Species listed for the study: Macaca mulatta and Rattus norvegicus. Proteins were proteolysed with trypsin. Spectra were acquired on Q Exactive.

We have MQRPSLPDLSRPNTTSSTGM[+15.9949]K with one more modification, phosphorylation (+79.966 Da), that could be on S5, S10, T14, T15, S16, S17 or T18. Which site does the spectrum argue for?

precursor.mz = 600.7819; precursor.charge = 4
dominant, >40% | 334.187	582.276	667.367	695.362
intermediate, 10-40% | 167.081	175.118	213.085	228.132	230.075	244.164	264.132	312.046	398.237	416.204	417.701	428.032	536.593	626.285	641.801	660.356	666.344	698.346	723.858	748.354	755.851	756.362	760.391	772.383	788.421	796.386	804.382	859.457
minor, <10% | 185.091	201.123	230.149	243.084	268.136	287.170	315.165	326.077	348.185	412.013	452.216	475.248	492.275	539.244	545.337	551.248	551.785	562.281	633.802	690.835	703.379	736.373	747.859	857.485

A modification at S5 accounts for y12²⁺ at 641.801, y13²⁺ at 698.346 and y14²⁺ at 755.851, whereas one at S10 does not. The fragment evidence, y12²⁺ at 641.801, y13²⁺ at 698.346 and y14²⁺ at 755.851, agrees with S5 but not with T14. S5 accounts for y12²⁺ at 641.801, y13²⁺ at 698.346 and y14²⁺ at 755.851, which T15 cannot do. Localized to S5: MQRPS[+79.9663]LPDLSRPNTTSSTGM[+15.9949]K.

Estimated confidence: confident, 99%
Marked peaks: {"b6-H3PO4": 695.362, "b5-H3PO4": 582.276, "y15-CH4SO²⁺": 772.383, "y14-CH4SO²⁺": 723.858, "y13-CH4SO²⁺": 666.344, "y13²⁺": 698.346, "y12²⁺": 641.801, "y14²⁺": 755.851, "y6": 626.285, "y15²⁺": 804.382, "b3": 416.204, "y15³⁺": 536.593, "b6-H3PO4²⁺": 348.185, "y5": 539.244, "y6-CH4SO": 562.281, "b9-NH3²⁺": 551.248, "y2-CH4SO": 230.149, "y5-CH4SO": 475.248, "y4": 452.216, "y3-CH4SO": 287.170, "b2-NH3": 243.084}